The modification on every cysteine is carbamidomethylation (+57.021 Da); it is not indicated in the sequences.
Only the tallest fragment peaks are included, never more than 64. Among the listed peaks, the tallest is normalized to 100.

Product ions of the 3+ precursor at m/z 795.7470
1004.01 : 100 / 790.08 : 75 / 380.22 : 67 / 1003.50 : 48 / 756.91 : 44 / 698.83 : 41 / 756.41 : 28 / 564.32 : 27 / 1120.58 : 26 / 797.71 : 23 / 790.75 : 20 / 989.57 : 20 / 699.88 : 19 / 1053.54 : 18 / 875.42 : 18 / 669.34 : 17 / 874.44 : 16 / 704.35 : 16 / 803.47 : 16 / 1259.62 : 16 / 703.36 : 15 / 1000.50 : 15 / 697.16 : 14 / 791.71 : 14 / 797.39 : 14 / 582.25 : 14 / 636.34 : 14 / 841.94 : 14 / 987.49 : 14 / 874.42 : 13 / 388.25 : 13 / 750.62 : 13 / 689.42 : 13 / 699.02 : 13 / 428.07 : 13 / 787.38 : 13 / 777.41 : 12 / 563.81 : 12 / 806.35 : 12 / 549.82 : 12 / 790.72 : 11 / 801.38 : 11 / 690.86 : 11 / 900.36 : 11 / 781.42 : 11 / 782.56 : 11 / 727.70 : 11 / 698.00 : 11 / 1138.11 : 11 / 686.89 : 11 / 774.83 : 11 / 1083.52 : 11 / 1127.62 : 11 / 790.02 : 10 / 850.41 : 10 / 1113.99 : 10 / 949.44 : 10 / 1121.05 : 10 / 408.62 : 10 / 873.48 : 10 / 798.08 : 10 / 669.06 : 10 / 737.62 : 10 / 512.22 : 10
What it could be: no confident match

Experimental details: Sample details: organism: Macaca fascicularis; material: sperm. Cleavage enzyme: trypsin. Mass spectrometer: timsTOF Pro.